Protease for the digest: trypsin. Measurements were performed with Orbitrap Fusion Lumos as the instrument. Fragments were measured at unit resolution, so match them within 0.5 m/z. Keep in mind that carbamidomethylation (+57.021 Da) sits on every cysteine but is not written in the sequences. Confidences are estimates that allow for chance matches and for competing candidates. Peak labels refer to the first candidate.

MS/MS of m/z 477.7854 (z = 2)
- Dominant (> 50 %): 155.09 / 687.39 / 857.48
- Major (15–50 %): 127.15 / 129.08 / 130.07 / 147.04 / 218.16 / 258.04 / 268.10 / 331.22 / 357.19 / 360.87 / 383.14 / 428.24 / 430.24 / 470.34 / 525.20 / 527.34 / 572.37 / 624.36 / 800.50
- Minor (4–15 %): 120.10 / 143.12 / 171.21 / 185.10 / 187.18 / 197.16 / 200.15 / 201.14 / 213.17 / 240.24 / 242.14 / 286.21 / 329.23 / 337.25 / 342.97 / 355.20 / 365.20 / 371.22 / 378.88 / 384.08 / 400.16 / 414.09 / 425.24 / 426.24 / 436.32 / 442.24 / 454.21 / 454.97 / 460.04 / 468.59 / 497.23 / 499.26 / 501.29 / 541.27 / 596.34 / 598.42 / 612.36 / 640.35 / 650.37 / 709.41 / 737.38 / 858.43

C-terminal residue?
Lysine, K.

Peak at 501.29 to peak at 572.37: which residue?
With a residue mass of 71.04, alanine (A) matches the gap of 71.08.

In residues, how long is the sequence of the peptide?
It contains 10 residues.

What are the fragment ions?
{"147.04": "y(1)", "218.16": "y(2)", "331.22": "y(3)", "430.24": "y(4)", "501.29": "y(5)", "572.37": "y(6)", "687.39": "y(7)", "800.50": "y(8)", "857.48": "y(9)", "155.09": "b(2)", "268.10": "b(3)", "383.14": "b(4)", "454.21": "b(5)", "525.20": "b(6)", "624.36": "b(7)", "737.38": "b(8)", "129.08": "y(1)-H2O", "200.15": "y(2)-H2O", "365.20": "b(4)-H2O", "127.15": "a(2)", "240.24": "a(3)", "355.20": "a(4)", "497.23": "a(6)", "596.34": "a(7)", "709.41": "a(8)", "384.08": "b(4) isotope", "858.43": "y(9) isotope"}

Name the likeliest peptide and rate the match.
PGIDAAVLAK
Certainty: 0.99

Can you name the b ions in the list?
b2, b3, b4, b5, b6, b7 and b8.

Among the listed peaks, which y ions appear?
y1, y2, y3, y4, y5, y6, y7, y8 and y9.

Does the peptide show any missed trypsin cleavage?
Missed sites: 0.